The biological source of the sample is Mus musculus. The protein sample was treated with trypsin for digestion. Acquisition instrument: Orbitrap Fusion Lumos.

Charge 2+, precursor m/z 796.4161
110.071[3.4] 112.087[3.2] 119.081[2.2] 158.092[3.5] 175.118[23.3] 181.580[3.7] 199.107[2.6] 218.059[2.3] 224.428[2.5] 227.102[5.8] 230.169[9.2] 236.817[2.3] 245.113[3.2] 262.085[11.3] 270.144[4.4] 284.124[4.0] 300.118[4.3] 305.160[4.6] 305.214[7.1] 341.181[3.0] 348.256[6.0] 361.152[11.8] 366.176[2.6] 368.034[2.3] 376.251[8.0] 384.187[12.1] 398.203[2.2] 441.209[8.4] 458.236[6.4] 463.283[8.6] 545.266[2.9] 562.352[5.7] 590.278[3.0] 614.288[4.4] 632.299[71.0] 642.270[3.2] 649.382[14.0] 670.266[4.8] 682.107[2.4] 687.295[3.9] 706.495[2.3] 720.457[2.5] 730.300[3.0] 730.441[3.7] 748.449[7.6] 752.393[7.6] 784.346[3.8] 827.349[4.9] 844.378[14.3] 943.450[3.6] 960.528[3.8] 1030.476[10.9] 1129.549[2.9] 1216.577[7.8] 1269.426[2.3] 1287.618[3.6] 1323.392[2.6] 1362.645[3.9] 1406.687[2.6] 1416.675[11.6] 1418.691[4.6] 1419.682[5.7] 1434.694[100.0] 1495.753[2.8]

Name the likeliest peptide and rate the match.
[TMTpro]-ASVSVPDSSGPER (99%)

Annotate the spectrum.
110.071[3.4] [none] 112.087[3.2] [imm R-NH3] 119.081[2.2] [none] 158.092[3.5] [y1-NH3] 175.118[23.3] [y1] 181.580[3.7] [none] 199.107[2.6] [int PE-CO] 218.059[2.3] [none] 224.428[2.5] [none] 227.102[5.8] [int PE] 230.169[9.2] [none] 236.817[2.3] [none] 245.113[3.2] [none] 262.085[11.3] [none] 270.144[4.4] [none] 284.124[4.0] [int GPE] 300.118[4.3] [int PDS] 305.160[4.6] [none] 305.214[7.1] [tag ion] 341.181[3.0] [none] 348.256[6.0] [a1] 361.152[11.8] [none] 366.176[2.6] [none] 368.034[2.3] [none] 376.251[8.0] [b1] 384.187[12.1] [y3-NH3] 398.203[2.2] [none] 441.209[8.4] [y4-NH3] 458.236[6.4] [y4] 463.283[8.6] [b2] 545.266[2.9] [y5] 562.352[5.7] [b3] 590.278[3.0] [none] 614.288[4.4] [y6-H2O] 632.299[71.0] [y6] 642.270[3.2] [none] 649.382[14.0] [b4] 670.266[4.8] [none] 682.107[2.4] [none] 687.295[3.9] [none] 706.495[2.3] [none] 720.457[2.5] [a5] 730.300[3.0] [y7-NH3] 730.441[3.7] [b5-H2O] 748.449[7.6] [b5] 752.393[7.6] [none] 784.346[3.8] [none] 827.349[4.9] [y8-NH3] 844.378[14.3] [y8] 943.450[3.6] [y9] 960.528[3.8] [b7] 1030.476[10.9] [y10] 1129.549[2.9] [y11] 1216.577[7.8] [y12] 1269.426[2.3] [none] 1287.618[3.6] [none] 1323.392[2.6] [none] 1362.645[3.9] [none] 1406.687[2.6] [none] 1416.675[11.6] [none] 1418.691[4.6] [none] 1419.682[5.7] [none] 1434.694[100.0] [none] 1495.753[2.8] [none]

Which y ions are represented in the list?
y1, y4, y5, y6, y8, y9, y10, y11 and y12.

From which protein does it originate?
Heterogeneous nuclear ribonucleoprotein K (Hnrnpk, P61979), residues 74 to 86.

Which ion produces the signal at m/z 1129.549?
At m/z 1129.549 the ion is y11, which denotes the last 11 residues (VSVPDSSGPER), charge 1+.